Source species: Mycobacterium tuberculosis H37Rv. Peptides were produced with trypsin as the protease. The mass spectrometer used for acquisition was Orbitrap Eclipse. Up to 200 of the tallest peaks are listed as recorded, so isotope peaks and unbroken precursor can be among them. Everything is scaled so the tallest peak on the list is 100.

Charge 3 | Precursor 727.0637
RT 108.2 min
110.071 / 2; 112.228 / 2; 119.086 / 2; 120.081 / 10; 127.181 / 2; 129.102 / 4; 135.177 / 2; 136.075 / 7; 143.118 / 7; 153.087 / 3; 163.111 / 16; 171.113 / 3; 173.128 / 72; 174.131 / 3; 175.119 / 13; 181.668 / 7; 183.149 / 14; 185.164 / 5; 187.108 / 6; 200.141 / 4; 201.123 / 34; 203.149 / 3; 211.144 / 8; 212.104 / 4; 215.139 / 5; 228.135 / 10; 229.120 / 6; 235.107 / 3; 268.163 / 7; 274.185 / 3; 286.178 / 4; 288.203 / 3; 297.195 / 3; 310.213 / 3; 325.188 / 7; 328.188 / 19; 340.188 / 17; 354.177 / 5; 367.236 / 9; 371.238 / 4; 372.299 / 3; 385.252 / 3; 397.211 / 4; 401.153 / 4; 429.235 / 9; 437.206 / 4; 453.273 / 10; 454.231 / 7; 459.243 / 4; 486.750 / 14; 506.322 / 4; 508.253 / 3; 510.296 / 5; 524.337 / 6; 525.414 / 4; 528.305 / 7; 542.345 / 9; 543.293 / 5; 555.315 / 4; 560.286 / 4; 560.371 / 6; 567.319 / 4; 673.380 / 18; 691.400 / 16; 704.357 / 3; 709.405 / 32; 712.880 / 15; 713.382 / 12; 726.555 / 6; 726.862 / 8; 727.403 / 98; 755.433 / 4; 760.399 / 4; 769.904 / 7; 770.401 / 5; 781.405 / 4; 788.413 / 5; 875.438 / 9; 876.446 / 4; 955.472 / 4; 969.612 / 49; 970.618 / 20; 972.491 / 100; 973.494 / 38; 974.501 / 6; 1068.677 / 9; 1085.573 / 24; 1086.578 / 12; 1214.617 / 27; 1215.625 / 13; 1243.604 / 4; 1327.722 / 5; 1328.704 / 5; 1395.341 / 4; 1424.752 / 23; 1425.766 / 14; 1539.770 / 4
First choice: TVIDVINPIELPSDITFHR (very high, 99%)
Mods: none; Formula: C99H159N25O30; Calculated monoisotopic mass: 2178.1685 Da; Precursor error: +0.4 ppm; Matched intensity: 58%; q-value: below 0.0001; Residues whose order the peaks leave open: T1-V2, I3-D4, P8-I9, I15-T16, F17-H18
Labelled peaks: y1 (175.119), y3 (459.243), y5 (673.380), y6 (788.413), y7 (875.438), y8 (972.491), y8²⁺ (486.750), y9 (1085.573), y9²⁺ (543.293), y10 (1214.617), y12 (1424.752), y12²⁺ (712.880), y13²⁺ (769.904), b2 (201.123), b4 (429.235), b5 (528.305), b7 (755.433), y5-H2O²⁺ (328.188), y8-NH3 (955.472), b5-H2O (510.296), a2 (173.128), PI-CO internal (183.149), IN-CO internal (200.141), PI internal (211.144), NP internal (212.104), IT internal (215.139), IN internal (228.135), ID internal (229.120), INP internal (325.188), PIE internal (340.188), PIEL internal (453.273), NPIE internal (454.231), immonium H (110.071), immonium F (120.081), a2 M+1 (174.131), y12²⁺ M+1 (713.382), y13²⁺ M+1 (770.401), y7 M+1 (876.446), y8 M+1 (973.494), y8 M+2 (974.501), y9 M+1 (1086.578), y10 M+1 (1215.625), y12 M+1 (1425.766)